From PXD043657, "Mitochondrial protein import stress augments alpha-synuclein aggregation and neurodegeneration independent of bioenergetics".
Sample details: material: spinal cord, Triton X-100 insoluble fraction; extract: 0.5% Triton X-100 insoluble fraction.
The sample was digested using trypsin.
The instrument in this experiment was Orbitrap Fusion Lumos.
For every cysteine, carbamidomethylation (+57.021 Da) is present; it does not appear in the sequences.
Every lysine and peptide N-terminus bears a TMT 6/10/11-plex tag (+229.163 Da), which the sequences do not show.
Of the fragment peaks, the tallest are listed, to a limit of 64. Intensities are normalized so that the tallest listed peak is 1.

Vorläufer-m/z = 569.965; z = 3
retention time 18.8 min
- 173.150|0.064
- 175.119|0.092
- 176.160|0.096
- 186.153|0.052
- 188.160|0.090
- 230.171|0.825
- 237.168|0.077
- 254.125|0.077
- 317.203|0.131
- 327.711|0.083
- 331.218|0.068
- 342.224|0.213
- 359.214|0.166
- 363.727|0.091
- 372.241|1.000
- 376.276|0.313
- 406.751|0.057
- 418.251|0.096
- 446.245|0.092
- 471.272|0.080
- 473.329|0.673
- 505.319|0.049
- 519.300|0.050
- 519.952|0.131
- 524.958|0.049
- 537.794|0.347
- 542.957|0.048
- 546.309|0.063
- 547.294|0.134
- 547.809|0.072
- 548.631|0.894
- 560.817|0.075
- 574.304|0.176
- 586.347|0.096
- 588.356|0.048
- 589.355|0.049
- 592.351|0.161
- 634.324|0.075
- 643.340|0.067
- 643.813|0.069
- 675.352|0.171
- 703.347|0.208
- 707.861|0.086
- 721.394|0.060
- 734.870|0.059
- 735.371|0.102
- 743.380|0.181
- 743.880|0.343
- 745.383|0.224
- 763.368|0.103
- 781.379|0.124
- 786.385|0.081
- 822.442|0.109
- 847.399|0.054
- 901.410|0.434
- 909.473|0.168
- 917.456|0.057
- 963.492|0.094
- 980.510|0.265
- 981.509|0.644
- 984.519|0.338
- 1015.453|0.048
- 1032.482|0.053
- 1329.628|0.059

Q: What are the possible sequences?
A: ESQEM[Oxidation]DNRPK
Match probability: 99%
Other possibilities: none

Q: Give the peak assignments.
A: y1 (376.28), y2 (473.33), y2^2+ (237.17), y4^2+ (372.24), b1 (359.21), b2 (446.25), b3 (574.30), b4 (703.35), y4-NH3^2+ (363.73), b5-CH4SO (786.39), b6-CH4SO (901.41), b7-CH4SO (1015.45), a1 (331.22), a2 (418.25), a3 (546.31), a4 (675.35), p-CH4SO^3+ (548.63), tag ion (230.17)